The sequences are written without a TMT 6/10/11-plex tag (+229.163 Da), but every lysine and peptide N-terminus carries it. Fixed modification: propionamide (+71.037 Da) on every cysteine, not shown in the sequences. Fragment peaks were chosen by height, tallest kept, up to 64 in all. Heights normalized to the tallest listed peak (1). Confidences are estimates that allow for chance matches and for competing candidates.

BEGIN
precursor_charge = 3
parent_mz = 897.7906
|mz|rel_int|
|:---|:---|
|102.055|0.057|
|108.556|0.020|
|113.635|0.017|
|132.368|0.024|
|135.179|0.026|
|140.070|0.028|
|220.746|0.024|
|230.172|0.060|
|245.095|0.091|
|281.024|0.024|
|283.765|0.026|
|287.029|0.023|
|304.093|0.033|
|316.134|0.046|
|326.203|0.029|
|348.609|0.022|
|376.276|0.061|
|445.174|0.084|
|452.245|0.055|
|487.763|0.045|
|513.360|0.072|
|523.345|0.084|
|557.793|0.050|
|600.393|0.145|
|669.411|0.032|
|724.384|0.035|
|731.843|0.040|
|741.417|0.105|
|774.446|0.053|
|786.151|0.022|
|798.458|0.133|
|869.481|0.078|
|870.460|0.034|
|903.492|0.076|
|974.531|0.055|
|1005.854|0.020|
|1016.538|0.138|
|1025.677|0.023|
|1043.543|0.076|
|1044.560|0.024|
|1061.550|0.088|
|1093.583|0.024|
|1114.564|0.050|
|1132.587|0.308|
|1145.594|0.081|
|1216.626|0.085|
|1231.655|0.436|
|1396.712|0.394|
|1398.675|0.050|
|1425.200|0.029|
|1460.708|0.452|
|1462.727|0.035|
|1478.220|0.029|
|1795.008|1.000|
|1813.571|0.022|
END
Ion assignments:
| m/z | ion |
|---|---|
| 102.055 | immonium E |
| 230.172 | cleaved tag |
| 245.095 | internal PM[+15.9949] |
| 316.134 | internal PM[+15.9949]A |
| 376.276 | y1 |
| 445.174 | internal PM[+15.9949]AE |
| 513.360 | b3 |
| 523.345 | y2 |
| 600.393 | b4 |
| 724.384 | y3-NH3 |
| 741.417 | y3 |
| 774.446 | b5 |
| 869.481 | y4 |
| 903.492 | b6 |
| 974.531 | b7 |
| 1016.538 | y5 |
| 1043.543 | b8-H2O |
| 1061.550 | b8 |
| 1114.564 | b9-H2O |
| 1132.587 | b9 |
| 1145.594 | y6 |
| 1216.626 | y7 |
| 1231.655 | b10 |
| 1396.712 | y9-CH4SO |
| 1460.708 | y9 |
Potential peptides:
#1 GILSCEASAVPM[+15.9949]AEFQW[+31.9898]FK | likely, 80%
#2 GILSCEASAVP[+15.9949]MAEFQW[+31.9898]FK | long shot, 10%
Source protein: Opioid binding protein/cell adhesion molecule-like (Opcml, G5E8G3)
Protein positions: 240-258
Protein's organism: Mus musculus
Observed mass: 2690.350 Da

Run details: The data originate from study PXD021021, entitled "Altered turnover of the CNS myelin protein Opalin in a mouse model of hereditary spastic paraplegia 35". This one is from Mus musculus. Experimental condition: material: brain myelin; mixed conditions: wild type and FA2H knockout at 6, 13 and 17 months. The protein sample was treated with trypsin for digestion. MS instrument: LTQ Orbitrap Velos. Where isotope peaks gave a fragment's charge, it was converted to its singly charged m/z.